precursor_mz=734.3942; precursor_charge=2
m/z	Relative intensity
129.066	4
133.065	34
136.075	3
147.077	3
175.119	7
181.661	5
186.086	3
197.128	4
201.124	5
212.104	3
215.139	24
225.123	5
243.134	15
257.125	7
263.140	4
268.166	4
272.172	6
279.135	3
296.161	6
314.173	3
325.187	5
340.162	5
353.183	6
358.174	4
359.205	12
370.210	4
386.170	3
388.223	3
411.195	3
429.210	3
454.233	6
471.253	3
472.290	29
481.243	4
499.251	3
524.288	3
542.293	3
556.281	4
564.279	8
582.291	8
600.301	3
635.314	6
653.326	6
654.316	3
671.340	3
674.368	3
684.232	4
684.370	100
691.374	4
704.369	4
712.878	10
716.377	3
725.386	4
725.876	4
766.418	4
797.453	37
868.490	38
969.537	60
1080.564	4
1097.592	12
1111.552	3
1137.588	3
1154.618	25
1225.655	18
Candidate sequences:
- ELAGQTALPDISPR, 99%
Theoretical neutral mass: 1466.7729 Da; Share of listed intensity explained: 77%; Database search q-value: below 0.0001; From protein: Probable enoyl-CoA hydratase EchA16 (Enoyl hydrase) (Unsaturated acyl-CoA hydratase) (Crotonase) (echA16, I6YEH6); Location: 69-82; Protein's organism: Mycobacterium tuberculosis; Order not fixed by the main ion series: E1-L2, P9-D10
Identified fragments:
| m/z | ion |
|---|---|
| 175.119 | y1 +R |
| 272.172 | y2 +P |
| 359.205 | y3 +S |
| 472.290 | y4 +I |
| 684.370 | y6 +PD |
| 797.453 | y7 +L |
| 868.490 | y8 +A |
| 969.537 | y9 +T |
| 1097.592 | y10 +Q |
| 1154.618 | y11 +G |
| 1225.655 | y12 +A |
| 243.134 | b2 +EL |
| 314.173 | b3 +A |
| 499.251 | b5 +GQ |
| 600.301 | b6 +T |
| 671.340 | b7 +A |
| 1080.564 | y10-NH3 |
| 1137.588 | y11-NH3 |
| 225.123 | b2-H2O |
| 296.161 | b3-H2O |
| 353.183 | b4-H2O |
| 481.243 | b5-H2O |
| 582.291 | b6-H2O |
| 653.326 | b7-H2O |
| 654.316 | b7-NH3 |
| 766.418 | b8-H2O |
| 215.139 | a2 |
| 471.253 | a5 |
| 725.386 | p-H2O²⁺ |
| 725.876 | p-NH3²⁺ |
| 129.066 | int. AG |
| 186.086 | int. GQ |
| 201.124 | int. IS |
| 257.125 | int. AGQ |
| 358.174 | int. AGQT |
| 370.210 | int. LAGQ |

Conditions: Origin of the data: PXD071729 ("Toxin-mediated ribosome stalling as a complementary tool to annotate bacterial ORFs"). Sample source (organism): Mycobacterium tuberculosis H37Rv. The proteins had been digested by trypsin. MS used: Orbitrap Eclipse.